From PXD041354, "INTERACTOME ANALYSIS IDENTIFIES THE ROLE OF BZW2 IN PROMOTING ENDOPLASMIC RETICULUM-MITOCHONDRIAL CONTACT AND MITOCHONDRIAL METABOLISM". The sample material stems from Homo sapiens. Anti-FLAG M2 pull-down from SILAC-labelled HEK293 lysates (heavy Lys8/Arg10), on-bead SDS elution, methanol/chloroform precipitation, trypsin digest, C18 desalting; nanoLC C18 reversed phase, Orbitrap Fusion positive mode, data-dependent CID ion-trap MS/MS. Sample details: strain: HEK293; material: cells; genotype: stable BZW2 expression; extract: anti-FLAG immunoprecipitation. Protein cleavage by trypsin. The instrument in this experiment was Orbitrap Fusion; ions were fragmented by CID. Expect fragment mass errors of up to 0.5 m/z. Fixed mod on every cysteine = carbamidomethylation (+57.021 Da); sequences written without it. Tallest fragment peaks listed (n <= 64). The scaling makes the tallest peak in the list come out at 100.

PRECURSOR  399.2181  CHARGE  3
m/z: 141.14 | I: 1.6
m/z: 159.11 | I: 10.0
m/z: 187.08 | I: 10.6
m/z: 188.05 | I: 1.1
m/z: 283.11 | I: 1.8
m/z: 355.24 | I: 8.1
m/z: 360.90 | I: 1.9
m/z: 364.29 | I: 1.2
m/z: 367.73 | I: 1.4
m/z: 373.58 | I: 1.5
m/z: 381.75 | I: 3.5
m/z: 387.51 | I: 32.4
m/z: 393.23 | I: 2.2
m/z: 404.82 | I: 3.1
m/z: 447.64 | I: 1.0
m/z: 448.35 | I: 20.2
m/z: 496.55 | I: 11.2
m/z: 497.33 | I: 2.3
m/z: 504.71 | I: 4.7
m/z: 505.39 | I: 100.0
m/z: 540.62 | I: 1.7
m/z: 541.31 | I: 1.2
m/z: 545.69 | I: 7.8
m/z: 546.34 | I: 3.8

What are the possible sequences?
DANSVTSSLR[+10.0083]K[+8.0142]
Assignment confidence: 0.99

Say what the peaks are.
| m/z | ion |
|---|---|
| 355.24 | y6++ |
| 404.82 | y7++ |
| 448.35 | y8++ |
| 505.39 | y9++ |
| 187.08 | b2 |
| 381.75 | b8++ |
| 496.55 | y9-H2O++ |
| 159.11 | a2 |
| 393.23 | prec-H2O+++ |